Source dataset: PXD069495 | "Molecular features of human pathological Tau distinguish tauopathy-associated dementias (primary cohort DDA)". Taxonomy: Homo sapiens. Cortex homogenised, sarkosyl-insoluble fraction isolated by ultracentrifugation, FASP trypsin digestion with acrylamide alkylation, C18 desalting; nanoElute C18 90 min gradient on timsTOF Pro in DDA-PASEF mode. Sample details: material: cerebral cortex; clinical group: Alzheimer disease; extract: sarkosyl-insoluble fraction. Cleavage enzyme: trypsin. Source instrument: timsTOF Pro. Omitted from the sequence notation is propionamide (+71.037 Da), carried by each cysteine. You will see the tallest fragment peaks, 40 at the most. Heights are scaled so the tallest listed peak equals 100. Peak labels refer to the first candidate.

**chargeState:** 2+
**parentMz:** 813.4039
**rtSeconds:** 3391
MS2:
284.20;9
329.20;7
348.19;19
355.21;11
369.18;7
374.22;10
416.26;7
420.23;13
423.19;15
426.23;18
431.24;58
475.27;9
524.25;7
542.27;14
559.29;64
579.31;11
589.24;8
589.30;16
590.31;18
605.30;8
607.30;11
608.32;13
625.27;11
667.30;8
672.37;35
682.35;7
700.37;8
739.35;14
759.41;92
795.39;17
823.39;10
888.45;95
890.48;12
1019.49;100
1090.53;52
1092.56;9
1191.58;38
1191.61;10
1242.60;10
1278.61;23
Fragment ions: y10 = 1019.49, y9 = 888.45, y8 = 759.41, y6 = 559.29, y5 = 431.24, y11 = 1090.53, y12 = 1191.58, y7 = 672.37, y13 = 1278.61, b3 = 348.19, b6-H2O = 589.30, y6-NH3 = 542.27, b6 = 607.30, a6 = 579.31, y4 = 374.22
Peptide matches:
1. ALYSTAMESIQGGAAR, 99%
PTMs: none | Molecular formula: C68H112N20O24S | Mass error: +3.3 ppm | Intensity explained: 71% | Backbone bonds with an ion: 10 of 15 | Protein's organism: Homo sapiens | Stretches of unproven order: A1-Y3, G13-R16